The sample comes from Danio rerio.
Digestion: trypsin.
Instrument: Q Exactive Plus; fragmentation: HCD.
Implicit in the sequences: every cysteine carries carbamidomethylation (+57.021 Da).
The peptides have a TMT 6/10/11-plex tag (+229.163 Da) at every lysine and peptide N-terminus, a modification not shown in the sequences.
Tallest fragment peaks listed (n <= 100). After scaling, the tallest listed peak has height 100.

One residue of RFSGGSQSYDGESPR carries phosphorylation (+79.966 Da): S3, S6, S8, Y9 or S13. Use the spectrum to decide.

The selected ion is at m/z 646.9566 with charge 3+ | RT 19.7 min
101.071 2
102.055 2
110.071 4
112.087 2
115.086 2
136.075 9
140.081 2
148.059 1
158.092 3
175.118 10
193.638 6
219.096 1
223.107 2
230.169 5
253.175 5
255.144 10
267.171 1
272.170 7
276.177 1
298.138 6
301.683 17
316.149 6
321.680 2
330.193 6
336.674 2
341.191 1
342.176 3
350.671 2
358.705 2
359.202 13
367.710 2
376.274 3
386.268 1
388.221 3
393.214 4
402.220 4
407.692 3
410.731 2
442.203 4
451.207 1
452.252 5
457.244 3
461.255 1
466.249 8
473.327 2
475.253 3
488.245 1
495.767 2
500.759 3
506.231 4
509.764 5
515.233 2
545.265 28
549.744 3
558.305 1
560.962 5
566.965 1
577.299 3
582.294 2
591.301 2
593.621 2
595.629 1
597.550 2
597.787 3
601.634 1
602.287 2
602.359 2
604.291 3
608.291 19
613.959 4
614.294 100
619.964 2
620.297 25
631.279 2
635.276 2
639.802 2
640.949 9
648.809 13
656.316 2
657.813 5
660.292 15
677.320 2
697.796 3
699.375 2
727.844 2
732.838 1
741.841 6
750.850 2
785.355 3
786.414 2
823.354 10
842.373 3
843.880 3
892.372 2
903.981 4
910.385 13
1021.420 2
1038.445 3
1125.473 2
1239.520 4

The peptide is RFS(ph)GGSQSYDGESPR; the site is S3. The signal assigned to b5^2 at 407.692, y10 at 1125.473 and y12 at 1239.520 is compatible with S3 and not with S6. It is S3, and not S8, that fits b5^2 at 407.692, y8 at 910.385 and y12 at 1239.520. The fragment evidence, y7 at 823.354, y8 at 910.385 and y12 at 1239.520, agrees with S3 but not with Y9.

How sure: 99%
Assigned peaks: y1 +R 175.118 | y2 +P 272.170 | y3 +S 359.202 | y4 +E 488.245 | y5 +G 545.265 | y6 +D 660.292 | y7 +Y 823.354 | y8 +S 910.385 | y9 +Q 1038.445 | y10 +S 1125.473 | y12 +GG 1239.520 | b1 +R 386.268 | b1^2 193.638 | b2^2 +F 267.171 | b3^2 +S(ph) 350.671 | b5^2 +GG 407.692 | b6^2 +S 451.207 | b7^2 +Q 515.233 | b10^2 +SYD 697.796 | y1-NH3 158.092 | y2-NH3 255.144 | y3-H2O 341.191 | y3-NH3 342.176 | y8-H2O 892.372 | y9-NH3 1021.420 | b3-H3PO4 602.359 | b3-H3PO4^2 301.683 | b4-H3PO4^2 330.193 | b5-H3PO4^2 358.705 | b6-H3PO4^2 402.220 | b6-H2O^2 442.203 | b7-H3PO4^2 466.249 | b7-H2O^2 506.231 | b8-H3PO4^2 509.764 | b8-H2O^2 549.744 | b9-H3PO4^2 591.301 | b9-H2O^2 631.279 | b10-H3PO4^2 648.809 | b11-H3PO4^2 677.320 | b12-H3PO4^2 741.841 | b13-H3PO4^2 785.355 | precursor-H3PO4^3 614.294 | precursor-H2O^3 640.949 | Imm-Q 101.071 | Imm-E 102.055 | Imm-R-NH3 112.087 | Imm-Y 136.075 | whole tag 230.169